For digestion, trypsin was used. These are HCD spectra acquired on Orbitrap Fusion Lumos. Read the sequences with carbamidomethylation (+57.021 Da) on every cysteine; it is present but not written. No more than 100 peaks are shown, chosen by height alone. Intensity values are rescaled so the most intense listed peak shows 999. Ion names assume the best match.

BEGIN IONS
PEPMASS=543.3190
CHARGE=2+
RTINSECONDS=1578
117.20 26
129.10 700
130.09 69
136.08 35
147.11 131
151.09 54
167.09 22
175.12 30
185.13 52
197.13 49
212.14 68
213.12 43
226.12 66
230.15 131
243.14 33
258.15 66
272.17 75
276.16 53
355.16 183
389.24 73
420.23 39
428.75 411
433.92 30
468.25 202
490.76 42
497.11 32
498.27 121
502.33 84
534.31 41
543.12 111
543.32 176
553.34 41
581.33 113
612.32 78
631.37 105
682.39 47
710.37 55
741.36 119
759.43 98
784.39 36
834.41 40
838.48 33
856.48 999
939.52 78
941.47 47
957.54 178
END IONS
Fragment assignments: 856.48 [y(7)] | 129.10 [y(1)-H2O] | 428.75 [y(7)++] | 468.25 [int(PQEI)] | 355.16 [int(PQE)] | 957.54 [y(8)] | 230.15 [b(2)] | 147.11 [y(1)] | 581.33 [int(PQEII)] | 631.37 [y(5)] | 759.43 [y(6)] | 502.33 [y(4)] | 939.52 [b(8)] | 389.24 [y(3)] | 130.09 [y(1)-NH3] | 212.14 [b(2)-H2O] | 226.12 [int(PQ)] | 258.15 [y(2)-H2O] | 710.37 [int(PQEIIE)] | 276.16 [y(2)] | 213.12 [b(2)-NH3] | 534.31 [precursor-H2O++] | 420.23 [y(7)-NH3++] | 838.48 [y(7)-H2O] | 243.14 [int(EI)]
Candidates:
1. KTPQEIIEK, very strong, 99%
Modified residues: none
Precursor mass error: +9.8 ppm
Share of listed intensity explained: 76%
Cleavages seen: 8 of 8